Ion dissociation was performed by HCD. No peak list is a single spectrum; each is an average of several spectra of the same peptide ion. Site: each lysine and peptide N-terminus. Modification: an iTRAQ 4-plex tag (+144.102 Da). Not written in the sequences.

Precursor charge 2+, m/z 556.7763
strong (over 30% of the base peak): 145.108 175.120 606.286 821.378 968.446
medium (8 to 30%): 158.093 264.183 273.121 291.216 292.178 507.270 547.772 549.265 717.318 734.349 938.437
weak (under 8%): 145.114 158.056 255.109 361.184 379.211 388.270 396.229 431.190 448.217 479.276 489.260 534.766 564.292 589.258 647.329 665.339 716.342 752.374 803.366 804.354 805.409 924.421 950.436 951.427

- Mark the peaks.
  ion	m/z
y1	175.120
y3	361.184
y4	448.217
y5	549.265
y6	606.286
y7	734.349
y8	821.378
b1	292.178
b2	379.211
b3	507.270
b4	564.292
b5	665.339
b6	752.374
b8	938.437
y1-NH3	158.093
y2-NH3	273.121
y4-NH3	431.190
y6-NH3	589.258
y7-H2O	716.342
y7-NH3	717.318
y8-H2O	803.366
y8-NH3	804.354
b3-H2O	489.260
b5-H2O	647.329
a1	264.183
a3	479.276
precursor-H2O^2+	547.772
intact tag	145.108

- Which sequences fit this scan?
  FSQGTSADR [0.99]

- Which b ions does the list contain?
  b1, b2, b3, b4, b5, b6 and b8.

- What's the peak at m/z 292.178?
  Peak m/z 292.178 -> b1: the first residue (F), charge 1+.

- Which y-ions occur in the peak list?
  y1, y3, y4, y5, y6, y7 and y8.